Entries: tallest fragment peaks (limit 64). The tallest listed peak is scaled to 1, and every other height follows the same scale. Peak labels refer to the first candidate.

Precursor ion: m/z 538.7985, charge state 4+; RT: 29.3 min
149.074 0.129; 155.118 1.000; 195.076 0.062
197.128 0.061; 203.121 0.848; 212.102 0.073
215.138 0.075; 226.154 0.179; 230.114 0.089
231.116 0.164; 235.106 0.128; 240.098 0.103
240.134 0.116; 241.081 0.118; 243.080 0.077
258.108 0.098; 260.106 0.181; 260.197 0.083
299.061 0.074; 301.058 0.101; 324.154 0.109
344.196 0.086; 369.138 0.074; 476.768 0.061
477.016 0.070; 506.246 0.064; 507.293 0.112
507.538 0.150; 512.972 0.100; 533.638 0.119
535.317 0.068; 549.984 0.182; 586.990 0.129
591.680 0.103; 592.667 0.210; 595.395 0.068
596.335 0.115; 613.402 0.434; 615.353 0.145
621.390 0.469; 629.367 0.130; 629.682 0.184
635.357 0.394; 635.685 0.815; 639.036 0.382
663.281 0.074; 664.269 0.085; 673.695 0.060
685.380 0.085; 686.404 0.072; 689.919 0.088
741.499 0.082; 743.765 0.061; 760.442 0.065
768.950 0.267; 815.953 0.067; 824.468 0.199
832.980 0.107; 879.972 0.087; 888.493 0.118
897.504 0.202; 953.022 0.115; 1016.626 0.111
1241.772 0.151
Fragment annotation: y2 (260.197) | y5 (613.402) | y6 (741.499) | y8 (1016.626) | y10 (1241.772) | y10++ (621.390) | y11++ (689.919) | y13++ (768.950) | y13+++ (512.972) | y14++ (832.980) | y15++ (897.504) | b2 (231.116) | y13-NH3++ (760.442) | y14-NH3++ (824.468) | y15-H2O++ (888.493) | y16-NH3++ (953.022) | a2 (203.121)
Best match: VMQEQGTHPKFQKPKQLK
P(correct): 0.99
Could also be: none close
Modified residues: none; Chemical formula: C96H158N28O26S; Precursor mass error: +1.2 ppm; Share of listed intensity explained: 34%; Cleavages seen: 10 of 17; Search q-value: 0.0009; Protein: Myosin-9 (MYH9, P35579); Position in protein: 546-563; Organism: Homo sapiens; Order not fixed by the main ion series: V1-M2, G6-T7, P9-K10, F11-Q12, P14-Q16, L17-K18

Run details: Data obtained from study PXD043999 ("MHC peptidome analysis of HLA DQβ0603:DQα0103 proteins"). The sample is from Homo sapiens. Recorded for this sample: material: EBV-transformed B cell line, HLA-DQ peptidome. Measurement was carried out with no protease digestion. Data were collected with HCD fragmentation on Q Exactive.